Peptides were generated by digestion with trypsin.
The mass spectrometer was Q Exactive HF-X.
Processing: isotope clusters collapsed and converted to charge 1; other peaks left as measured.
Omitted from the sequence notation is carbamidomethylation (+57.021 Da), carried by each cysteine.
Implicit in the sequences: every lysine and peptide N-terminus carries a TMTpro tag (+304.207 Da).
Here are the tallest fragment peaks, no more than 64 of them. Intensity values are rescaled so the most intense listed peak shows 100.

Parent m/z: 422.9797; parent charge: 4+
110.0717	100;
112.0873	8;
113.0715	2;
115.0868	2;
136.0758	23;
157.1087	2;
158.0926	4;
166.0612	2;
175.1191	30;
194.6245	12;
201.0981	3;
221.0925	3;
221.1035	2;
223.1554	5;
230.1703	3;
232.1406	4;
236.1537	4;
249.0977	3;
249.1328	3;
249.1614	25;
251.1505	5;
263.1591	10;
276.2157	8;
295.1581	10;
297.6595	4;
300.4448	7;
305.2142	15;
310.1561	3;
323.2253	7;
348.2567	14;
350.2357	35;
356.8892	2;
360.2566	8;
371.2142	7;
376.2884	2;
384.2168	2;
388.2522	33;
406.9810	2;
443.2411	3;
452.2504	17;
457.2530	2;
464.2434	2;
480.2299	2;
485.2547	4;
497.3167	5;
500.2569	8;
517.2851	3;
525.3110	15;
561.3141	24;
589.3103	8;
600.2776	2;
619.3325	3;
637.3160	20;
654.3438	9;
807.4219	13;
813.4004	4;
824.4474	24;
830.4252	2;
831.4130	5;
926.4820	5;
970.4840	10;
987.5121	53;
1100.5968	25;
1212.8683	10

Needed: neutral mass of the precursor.
1687.890 Da, found by subtracting 1.00728 from the m/z and multiplying the difference by 4.

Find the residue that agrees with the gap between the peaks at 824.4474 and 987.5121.
gap=163.0647; residue=tyrosine (Y); residue mass=163.0633

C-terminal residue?
It is arginine (R).

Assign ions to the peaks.
175.12	y1 +R
194.62	y3^2 +GR
517.29	y4 +E
654.34	y5 +H
384.22	y6^2 +L
824.45	y7 +G
987.51	y8 +Y
1100.60	y9 +L
619.33	y10^2 +H
452.25	b1 +M(ox)
589.31	b2 +H
295.16	b2^2
157.11	y1-H2O
158.09	y1-NH3
371.21	y3-NH3
500.26	y4-NH3
637.32	y5-NH3
807.42	y7-NH3
970.48	y8-NH3
485.25	y8-H2O^2
525.31	b2-CH4SO
561.31	a2
406.98	precursor-CH4SO^4
221.09	int. YG
223.16	int. HL-CO
251.15	int. HL
480.23	int. HEGR
110.07	H immonium
112.09	R-NH3 immonium
136.08	Y immonium
305.21	cleaved tag

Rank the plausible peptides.
M(ox)HLYGLHEGRR (very high, 99%)

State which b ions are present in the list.
b1 and b2.